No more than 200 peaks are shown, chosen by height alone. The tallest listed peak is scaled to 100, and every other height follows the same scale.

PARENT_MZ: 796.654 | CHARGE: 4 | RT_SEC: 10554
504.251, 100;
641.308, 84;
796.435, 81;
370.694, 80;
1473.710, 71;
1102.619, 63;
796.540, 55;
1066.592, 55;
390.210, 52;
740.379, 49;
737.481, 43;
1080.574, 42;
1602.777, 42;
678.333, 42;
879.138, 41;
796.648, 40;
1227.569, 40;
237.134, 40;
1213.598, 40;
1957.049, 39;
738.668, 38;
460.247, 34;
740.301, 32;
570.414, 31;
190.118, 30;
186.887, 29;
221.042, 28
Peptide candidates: {"VWRLPLWDEYDELIKSDVADVHNTGGR": 0.90}
Modifications: none; Elemental formula: C143H215N39O44; Monoisotopic mass: 3182.5785 Da; Matched intensity: 58%; Cleavages seen: 9 of 26; From protein: Probable cytosol aminopeptidase (pepA, Q8KD74); Organism: Chlorobaculum tepidum; Order not fixed by the main ion series: V1-D8, E9-D11, S16-D20, T24-R27
Annotation:
- 390.21: y4
- 504.25: y5
- 641.31: y6
- 740.38: y7
- 370.69: y7(2+)
- 1227.57: y12
- 678.33: y13(2+)
- 1066.59: b8
- 1473.71: b11
- 1602.78: b12
- 1957.05: b15
- 1213.60: b20-H2O(2+)
- 796.65: parent(4+)
- 237.13: internal-VH

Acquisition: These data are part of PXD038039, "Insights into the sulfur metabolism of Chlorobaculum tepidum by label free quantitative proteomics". Source organism: Chlorobaculum tepidum TLS. Sample details: material: whole cell lysate; time: 40 hours post incubation. The digesting enzyme was trypsin. The spectra were recorded with HCD fragmentation.